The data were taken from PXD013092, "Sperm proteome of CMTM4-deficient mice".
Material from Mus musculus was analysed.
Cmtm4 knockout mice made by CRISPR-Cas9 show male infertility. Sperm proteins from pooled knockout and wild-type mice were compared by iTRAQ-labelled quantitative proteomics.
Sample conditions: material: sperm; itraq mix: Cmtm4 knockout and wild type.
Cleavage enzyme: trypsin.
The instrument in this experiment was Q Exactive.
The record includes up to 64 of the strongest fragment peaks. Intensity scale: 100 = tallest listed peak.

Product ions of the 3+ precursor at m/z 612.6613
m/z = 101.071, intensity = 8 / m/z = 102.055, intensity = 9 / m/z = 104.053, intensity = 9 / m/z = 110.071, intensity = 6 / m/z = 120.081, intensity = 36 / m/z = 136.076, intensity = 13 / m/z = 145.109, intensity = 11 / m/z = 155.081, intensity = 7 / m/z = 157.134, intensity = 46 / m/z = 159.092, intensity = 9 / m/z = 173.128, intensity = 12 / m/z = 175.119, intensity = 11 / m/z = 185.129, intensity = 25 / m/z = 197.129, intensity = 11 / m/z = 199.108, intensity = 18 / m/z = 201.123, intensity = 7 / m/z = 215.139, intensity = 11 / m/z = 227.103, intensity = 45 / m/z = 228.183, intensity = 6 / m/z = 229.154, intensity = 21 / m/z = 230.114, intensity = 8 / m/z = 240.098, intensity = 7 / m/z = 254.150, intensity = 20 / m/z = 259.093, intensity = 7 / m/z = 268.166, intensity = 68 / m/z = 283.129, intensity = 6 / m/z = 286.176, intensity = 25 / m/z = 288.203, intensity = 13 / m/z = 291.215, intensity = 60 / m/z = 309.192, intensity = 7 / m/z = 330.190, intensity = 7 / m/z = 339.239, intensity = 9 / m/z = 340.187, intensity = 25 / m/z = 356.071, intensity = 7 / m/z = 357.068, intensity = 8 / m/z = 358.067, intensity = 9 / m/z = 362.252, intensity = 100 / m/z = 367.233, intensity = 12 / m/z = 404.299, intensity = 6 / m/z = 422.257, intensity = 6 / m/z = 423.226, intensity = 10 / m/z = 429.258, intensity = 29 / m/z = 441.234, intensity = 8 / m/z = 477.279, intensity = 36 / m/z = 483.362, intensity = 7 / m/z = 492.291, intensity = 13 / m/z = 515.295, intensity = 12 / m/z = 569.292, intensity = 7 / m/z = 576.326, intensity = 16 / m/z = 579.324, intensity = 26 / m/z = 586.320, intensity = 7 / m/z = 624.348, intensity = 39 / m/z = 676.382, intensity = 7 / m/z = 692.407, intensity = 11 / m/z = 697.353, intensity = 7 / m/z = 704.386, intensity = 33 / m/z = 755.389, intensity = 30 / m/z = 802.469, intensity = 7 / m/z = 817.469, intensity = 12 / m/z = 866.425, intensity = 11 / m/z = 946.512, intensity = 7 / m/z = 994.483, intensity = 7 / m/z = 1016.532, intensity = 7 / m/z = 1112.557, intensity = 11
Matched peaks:
y1 +K[iTRAQ4plex]	291.215
y2 +A	362.252
y3 +D	477.279
y4 +F	624.348
y5 +M	755.389
y8 +TQQ	1112.557
b2 +AL	185.129
b3 +T	286.176
y6-NH3	866.425
y7-NH3	994.483
b3-H2O	268.166
b4-H2O	367.233
a2	157.134
int TV-CO	173.128
int VP	197.129
int PE-CO	199.108
int TV	201.123
int LT	215.139
int PE	227.103
int TQ	230.114
int PEL	340.187
int PELT	441.234
int PELTQ	569.292
int PELTQQ	697.353
Imm-Q	101.071
Imm-E	102.055
Imm-M	104.053
Imm-F	120.081
cleaved tag	145.109
Top hit: ALTVPELTQQMFDAK[iTRAQ4plex], 0.99
Elemental formula: C79[13C]3H134N19[15N]O25S; Theoretical neutral mass: 1834.9621 Da; Mass error: -0.0 ppm; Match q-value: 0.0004